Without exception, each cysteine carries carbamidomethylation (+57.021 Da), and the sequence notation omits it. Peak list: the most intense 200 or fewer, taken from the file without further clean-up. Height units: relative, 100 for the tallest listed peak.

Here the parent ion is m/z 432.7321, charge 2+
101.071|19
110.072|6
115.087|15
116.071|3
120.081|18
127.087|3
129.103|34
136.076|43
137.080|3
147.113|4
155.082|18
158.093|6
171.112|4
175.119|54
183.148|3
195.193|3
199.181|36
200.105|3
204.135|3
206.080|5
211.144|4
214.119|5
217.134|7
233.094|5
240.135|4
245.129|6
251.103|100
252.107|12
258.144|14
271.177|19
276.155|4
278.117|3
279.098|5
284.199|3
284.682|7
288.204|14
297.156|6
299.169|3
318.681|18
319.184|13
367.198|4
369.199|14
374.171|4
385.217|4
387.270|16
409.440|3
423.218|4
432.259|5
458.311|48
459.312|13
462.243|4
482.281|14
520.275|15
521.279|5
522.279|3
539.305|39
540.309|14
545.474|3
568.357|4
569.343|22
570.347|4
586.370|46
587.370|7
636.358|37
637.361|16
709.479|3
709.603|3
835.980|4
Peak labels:
  175.12 y1+
  288.20 y2+
  387.27 y3+
  458.31 y4+
  586.37 y5+
  279.10 b2+
  158.09 y1-NH3+
  271.18 y2-NH3+
  569.34 y5-NH3+
  251.10 a2+
  171.11 internal AV
  200.11 internal QA
  284.20 internal AVI
  101.07 imm Q
  136.08 imm Y
  137.08 imm Y isotope
  252.11 a2+ isotope
  459.31 y4+ isotope
  570.35 y5-NH3+ isotope
  587.37 y5+ isotope
Sequence: DYQAVIR, probability 99%
Modifications: none
Calculated mass: 863.4501 Da
Backbone bonds with an ion: 5 of 6
From protein: 2-isopropylmalate synthase (leu-4, Q7SFM2)
Taxon: Neurospora crassa
Residues the ladder does not order: D1-Y2

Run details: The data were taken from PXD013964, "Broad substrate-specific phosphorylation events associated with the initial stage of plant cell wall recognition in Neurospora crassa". This sample is of Neurospora crassa origin. Experimental condition: strain: FGSC 2489; genotype: wild type; medium: Vogel's salts, pre-grown on 2% sucrose; treatment: cellobiose; dose: 0.5%; time: 2 minute. The protease used was trypsin. Which instrument? Q Exactive.